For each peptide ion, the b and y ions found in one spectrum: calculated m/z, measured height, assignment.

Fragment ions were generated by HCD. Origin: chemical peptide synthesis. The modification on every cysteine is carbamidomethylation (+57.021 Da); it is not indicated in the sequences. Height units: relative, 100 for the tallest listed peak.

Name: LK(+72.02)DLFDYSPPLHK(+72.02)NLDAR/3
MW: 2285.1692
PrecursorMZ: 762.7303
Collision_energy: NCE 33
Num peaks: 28
175.119 14 y1
246.156 75 y2
314.207 32 b2
361.183 4 y3
429.234 58 b3
463.246 6 y7++
474.267 2 y4
519.788 2 y8++
542.318 3 b4
568.315 13 y9++
588.310 10 y5
616.841 100 y10++
660.357 19 y11++
741.889 9 y12++
788.426 19 y6
799.402 11 y13++
804.414 3 b6
872.936 15 y14++
925.485 17 y7
929.478 7 y15++
967.477 5 b7
986.992 11 y16++
1038.569 6 y8
1135.622 32 y9
1232.675 57 y10
1319.707 17 y11
1482.770 6 y12
1597.797 6 y13

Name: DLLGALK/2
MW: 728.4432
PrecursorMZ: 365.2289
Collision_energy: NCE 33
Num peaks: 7
147.113 70 y1
229.118 84 b2
260.197 100 y2
388.255 19 y4
399.224 3 b4
470.261 3 b5
501.340 43 y5

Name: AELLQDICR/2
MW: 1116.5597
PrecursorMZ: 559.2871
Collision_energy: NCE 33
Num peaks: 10
175.119 72 y1
201.087 78 b2
314.171 38 b3
335.150 11 y2
427.255 5 b4
448.234 31 y3
563.261 32 y4
691.319 100 y5
804.403 66 y6
917.487 42 y7

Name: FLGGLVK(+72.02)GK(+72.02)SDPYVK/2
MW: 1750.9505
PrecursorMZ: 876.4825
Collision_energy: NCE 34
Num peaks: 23
147.113 12 y1
246.181 18 y2
261.160 13 b2
318.181 4 b3
375.203 21 b4
409.245 4 y3
488.287 13 b5
506.297 100 y4
583.309 3 y9++
587.355 4 b6
621.324 7 y5
632.843 3 y10++
708.356 15 y6
787.471 2 b7
908.472 9 y7
965.494 67 y8
1165.610 56 y9
1246.668 4 b11
1264.678 29 y10
1343.721 4 b12
1377.762 5 y11
1434.784 5 y12
1491.805 20 y13

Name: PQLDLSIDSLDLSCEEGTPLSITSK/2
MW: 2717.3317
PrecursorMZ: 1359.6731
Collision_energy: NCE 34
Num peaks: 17
147.113 12 y1
226.119 87 b2
335.193 35 y3
339.203 34 b3
448.277 18 y4
454.230 96 b4
535.309 28 y5
567.314 17 b5
654.346 10 b6
745.445 100 y7
846.493 11 y8
882.457 11 b8
903.515 24 y9
1032.557 11 y10
1408.662 22 y13
1521.746 12 y14
1636.773 13 y15

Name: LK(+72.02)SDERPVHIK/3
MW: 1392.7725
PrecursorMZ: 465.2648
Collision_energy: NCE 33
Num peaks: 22
147.113 65 y1
201.123 5 b3++
258.637 6 b4++
260.197 35 y2
314.207 46 b2
375.243 7 y6++
397.256 10 y3
401.209 3 b6++
401.239 5 b3
439.764 58 y7++
499.269 4 b8++
516.266 100 b4
540.793 60 y9++
567.799 12 b9++
593.377 8 y5
640.852 49 y10++
749.478 2 y6
801.410 2 b6
878.521 3 y7
997.531 20 b8
1080.580 4 y9
1134.590 7 b9

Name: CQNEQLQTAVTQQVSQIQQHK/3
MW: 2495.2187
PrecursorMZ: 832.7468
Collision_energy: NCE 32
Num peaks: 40
147.113 26 y1
284.172 28 y2
289.096 64 b2
403.139 20 b3
412.230 19 y3
434.735 11 y7++
532.182 23 b4
540.289 41 y4
548.299 9 y9++
612.328 3 y10++
653.373 15 y5
660.241 17 b5
662.852 13 y11++
712.386 9 y12++
747.905 12 y13++
773.325 24 b6
781.432 15 y6
798.429 10 y14++
862.458 9 y15++
868.464 100 y7
919.000 11 y16++
967.532 44 y8
983.029 3 y17++
1002.431 3 b8
1047.551 9 y18++
1073.468 7 b9
1095.591 30 y9
1104.572 8 y19++
1172.536 4 b10
1175.564 2 b20++
1223.649 11 y10
1273.584 4 b11
1324.697 50 y11
1401.643 1 b12
1423.765 13 y12
1494.802 1 y13
1529.701 1 b13
1595.850 5 y14
1628.770 1 b14
1836.993 1 y16

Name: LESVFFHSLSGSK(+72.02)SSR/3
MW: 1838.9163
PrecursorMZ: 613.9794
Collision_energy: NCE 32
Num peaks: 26
175.119 100 y1
243.134 33 b2
318.669 1 y5++
330.166 11 b3
349.183 8 y3
430.719 2 b7++
490.754 68 y9++
549.299 2 y4
559.283 13 y10++
632.818 3 y11++
646.320 15 b12++
693.353 3 y6
706.352 12 y12++
723.371 2 b6
755.886 4 y13++
780.385 20 y7
799.402 25 y14++
833.410 14 b15++
860.430 5 b7
863.923 3 y15++
893.469 8 y8
980.501 45 y9
1117.560 8 y10
1147.578 1 b10
1291.632 1 b12
1411.696 1 y12

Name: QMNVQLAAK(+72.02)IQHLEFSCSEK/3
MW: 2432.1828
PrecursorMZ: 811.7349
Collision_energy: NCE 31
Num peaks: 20
147.113 100 y1
260.106 50 b2
363.187 32 y3
374.149 42 b3
568.756 17 y9++
601.276 34 b5
632.785 11 y10++
717.880 4 b12++
774.422 13 b13++
785.397 72 b7
916.964 8 y15++
1036.009 78 b17++
1056.551 18 b9
1079.525 9 b18++
1136.504 2 y9
1144.046 16 b19++
1297.693 3 b11
1377.647 4 y11
1434.752 9 b12
1577.763 8 y12